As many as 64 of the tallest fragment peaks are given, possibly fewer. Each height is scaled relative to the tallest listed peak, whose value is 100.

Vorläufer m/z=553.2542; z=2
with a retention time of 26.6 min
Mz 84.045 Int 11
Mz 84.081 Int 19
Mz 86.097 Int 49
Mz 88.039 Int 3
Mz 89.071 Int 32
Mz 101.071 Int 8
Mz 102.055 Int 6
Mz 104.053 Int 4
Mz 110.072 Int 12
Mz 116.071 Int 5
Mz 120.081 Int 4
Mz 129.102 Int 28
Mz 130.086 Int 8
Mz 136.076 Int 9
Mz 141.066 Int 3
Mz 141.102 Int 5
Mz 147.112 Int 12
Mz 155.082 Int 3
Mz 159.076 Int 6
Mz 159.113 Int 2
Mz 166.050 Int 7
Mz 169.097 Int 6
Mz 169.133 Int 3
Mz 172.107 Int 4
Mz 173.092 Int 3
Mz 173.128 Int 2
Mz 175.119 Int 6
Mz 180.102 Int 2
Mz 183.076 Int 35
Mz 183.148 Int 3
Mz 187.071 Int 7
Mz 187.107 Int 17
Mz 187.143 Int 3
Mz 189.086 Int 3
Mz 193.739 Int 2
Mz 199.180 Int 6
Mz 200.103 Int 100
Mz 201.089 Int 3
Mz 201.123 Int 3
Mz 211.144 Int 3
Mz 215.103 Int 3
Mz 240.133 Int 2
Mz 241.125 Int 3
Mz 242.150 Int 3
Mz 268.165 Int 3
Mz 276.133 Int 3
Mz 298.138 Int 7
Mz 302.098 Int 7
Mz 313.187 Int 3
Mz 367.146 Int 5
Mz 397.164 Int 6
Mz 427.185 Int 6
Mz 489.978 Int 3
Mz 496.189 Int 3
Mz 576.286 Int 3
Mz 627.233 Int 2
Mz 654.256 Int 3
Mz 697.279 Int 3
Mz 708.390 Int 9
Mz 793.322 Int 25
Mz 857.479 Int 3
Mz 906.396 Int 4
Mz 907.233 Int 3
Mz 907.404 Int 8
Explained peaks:
84.045 imm(E-H2O)
84.081 imm(K-NH3)
86.097 imm(L/I)
101.071 imm(Q)
102.055 imm(E)
129.102 y1-H2O
130.086 y1-NH3
141.102 PA-CO internal
147.112 y1
169.097 PA internal
172.107 a2
173.092 AE-CO internal
183.076 b2-NH3
183.148 LP-CO internal
200.103 b2
201.089 AE internal
201.123 y2-NH3
211.144 LP internal
242.150 QL internal
298.138 PAE internal
313.187 b3
367.146 y3
397.164 y7++
427.185 PAEE internal
496.189 y4
793.322 y7
906.396 y8
Likeliest peptide: AQLPAEEC[Methylthio]AK
Estimated probability: 0.99
Chemical formula: C45H76N12O16S2
Theoretical neutral mass: 1104.4944 Da
Intensity explained: 65%
Backbone bonds with an ion: 5 of 9
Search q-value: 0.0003
From protein: Heat shock 70 kDa protein cognate 5 isoform X1 (LOC103513529, A0A1S4EGT6)
Protein's organism: Diaphorina citri

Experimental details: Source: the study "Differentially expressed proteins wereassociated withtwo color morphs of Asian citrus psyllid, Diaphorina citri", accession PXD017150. Origin (species): Diaphorina citri. The digestion used trypsin. Acquired on Q Exactive.